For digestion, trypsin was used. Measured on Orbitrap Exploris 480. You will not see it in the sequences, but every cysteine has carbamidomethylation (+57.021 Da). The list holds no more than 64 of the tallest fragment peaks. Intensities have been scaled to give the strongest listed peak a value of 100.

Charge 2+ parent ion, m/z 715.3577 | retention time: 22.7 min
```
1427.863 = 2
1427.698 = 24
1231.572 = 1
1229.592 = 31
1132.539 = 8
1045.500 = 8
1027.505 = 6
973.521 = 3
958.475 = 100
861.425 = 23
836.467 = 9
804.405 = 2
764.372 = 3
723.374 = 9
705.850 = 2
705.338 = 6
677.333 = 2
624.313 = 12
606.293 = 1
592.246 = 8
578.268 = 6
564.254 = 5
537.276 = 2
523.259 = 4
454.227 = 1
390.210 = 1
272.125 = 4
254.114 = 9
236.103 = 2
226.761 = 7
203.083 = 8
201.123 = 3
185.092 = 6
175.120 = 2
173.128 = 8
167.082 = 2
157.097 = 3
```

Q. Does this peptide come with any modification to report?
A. No, nothing to report.

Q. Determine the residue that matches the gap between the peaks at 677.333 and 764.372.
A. Gap: 87.039 | Match: serine (S) | Residue mass: 87.032

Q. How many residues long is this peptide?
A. 14 residues long.

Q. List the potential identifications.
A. SLPSSPPSVGSVCR - 99%

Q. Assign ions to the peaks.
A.
- int. VG, 157.097
- int. PS-H2O, 167.082
- a2, 173.128
- y1, 175.120
- int. PS, 185.092
- b2, 201.123
- int. PSS-H2O, 254.114
- int. PSS, 272.125
- b5-H2O, 454.227
- y10 2+, 523.259
- y5, 578.268
- y12-H2O 2+, 606.293
- y6, 677.333
- y7, 764.372
- y8, 861.425
- y9, 958.475
- y10-H2O, 1027.505
- y10, 1045.500
- y11, 1132.539
- y12, 1229.592